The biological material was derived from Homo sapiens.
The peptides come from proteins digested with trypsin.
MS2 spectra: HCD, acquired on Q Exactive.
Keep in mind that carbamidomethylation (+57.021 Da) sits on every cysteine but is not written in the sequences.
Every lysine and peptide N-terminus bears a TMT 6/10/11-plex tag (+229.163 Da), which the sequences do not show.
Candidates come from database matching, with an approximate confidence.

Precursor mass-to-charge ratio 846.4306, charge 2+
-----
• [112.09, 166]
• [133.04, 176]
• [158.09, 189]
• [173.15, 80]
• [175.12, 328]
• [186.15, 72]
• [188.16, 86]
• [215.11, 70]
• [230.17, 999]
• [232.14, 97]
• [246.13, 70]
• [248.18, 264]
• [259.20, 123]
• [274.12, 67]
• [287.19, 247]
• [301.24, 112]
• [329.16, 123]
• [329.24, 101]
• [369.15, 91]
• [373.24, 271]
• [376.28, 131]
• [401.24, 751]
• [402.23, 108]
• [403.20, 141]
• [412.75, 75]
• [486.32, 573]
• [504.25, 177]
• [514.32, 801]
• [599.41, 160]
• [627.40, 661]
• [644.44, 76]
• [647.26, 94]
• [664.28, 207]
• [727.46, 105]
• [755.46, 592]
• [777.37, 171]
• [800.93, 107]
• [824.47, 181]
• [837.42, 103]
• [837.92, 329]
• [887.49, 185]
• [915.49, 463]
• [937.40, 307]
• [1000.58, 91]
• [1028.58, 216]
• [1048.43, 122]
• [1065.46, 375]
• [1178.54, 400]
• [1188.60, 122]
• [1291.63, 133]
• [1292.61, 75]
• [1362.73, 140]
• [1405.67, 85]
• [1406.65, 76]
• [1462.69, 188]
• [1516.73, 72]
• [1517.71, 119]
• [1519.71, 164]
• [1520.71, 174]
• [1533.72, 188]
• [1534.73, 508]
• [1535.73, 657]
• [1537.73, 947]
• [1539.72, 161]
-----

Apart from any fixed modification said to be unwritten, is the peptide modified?
No modifications to list.

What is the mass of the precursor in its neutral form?
Take the m/z, subtract 1.00728, multiply what remains by 2, and you get 1690.847 Da.

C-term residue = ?
The residue is arginine (R).

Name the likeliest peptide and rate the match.
GNLLQCICTGNGR
Confidence: 0.99

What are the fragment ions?
y1 = 175.12 | y2 = 232.14 | y4 = 403.20 | y5 = 504.25 | y6 = 664.28 | y7 = 777.37 | y8 = 937.40 | y9 = 1065.46 | y10 = 1178.54 | y11 = 1291.63 | y12 = 1405.67 | b1 = 287.19 | b2 = 401.24 | b3 = 514.32 | b4 = 627.40 | b5 = 755.46 | b6 = 915.49 | b7 = 1028.58 | b8 = 1188.60 | y1-NH3 = 158.09 | y2-NH3 = 215.11 | y3-NH3 = 329.16 | y6-NH3 = 647.26 | y9-NH3 = 1048.43 | a1 = 259.20 | a2 = 373.24 | a3 = 486.32 | a4 = 599.41 | a5 = 727.46 | a6 = 887.49 | a7 = 1000.58 | parent-H2O^2 = 837.42 | parent-NH3^2 = 837.92 | int CI-CO = 246.13 | int CI = 274.12 | imm R-NH3 = 112.09 | imm C(cam) = 133.04 | whole tag = 230.17

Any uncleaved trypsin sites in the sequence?
Count: 0.

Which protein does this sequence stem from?
Fibronectin (FN1, P02751), residues 253 to 265.